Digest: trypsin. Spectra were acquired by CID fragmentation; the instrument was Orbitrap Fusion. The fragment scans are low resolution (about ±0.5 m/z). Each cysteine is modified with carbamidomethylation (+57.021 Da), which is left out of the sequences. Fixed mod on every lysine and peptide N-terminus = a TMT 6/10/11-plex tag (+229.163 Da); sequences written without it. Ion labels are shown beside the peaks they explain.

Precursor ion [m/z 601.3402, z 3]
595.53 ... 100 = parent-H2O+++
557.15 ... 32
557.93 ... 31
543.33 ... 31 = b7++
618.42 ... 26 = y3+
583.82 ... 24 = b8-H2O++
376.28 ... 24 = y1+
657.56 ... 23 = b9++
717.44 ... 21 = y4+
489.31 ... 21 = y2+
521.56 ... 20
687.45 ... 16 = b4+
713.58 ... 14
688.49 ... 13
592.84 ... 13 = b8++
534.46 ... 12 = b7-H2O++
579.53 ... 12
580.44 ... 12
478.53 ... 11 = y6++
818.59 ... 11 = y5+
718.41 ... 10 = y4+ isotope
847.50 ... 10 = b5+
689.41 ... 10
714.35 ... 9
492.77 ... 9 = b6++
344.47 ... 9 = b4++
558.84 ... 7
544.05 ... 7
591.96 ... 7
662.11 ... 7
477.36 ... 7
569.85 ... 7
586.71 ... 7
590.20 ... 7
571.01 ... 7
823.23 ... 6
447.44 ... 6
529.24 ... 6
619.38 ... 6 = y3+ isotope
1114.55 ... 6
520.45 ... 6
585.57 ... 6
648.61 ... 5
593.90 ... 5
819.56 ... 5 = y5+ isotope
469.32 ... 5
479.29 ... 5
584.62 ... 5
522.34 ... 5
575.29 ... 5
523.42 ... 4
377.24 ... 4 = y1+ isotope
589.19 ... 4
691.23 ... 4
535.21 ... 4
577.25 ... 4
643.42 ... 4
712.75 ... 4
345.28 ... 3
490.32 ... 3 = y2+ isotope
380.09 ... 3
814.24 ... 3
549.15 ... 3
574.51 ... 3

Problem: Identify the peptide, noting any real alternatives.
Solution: ALCLCHTVEIK
Confidence in the match: very high

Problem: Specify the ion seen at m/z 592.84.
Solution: m/z 592.84: b8++, the first 8 residues (ALCLCHTV), charge 2+.

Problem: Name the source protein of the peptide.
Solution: Phospholipid-transporting ATPase IG (ATP11C, Q8NB49), residues 468 to 478.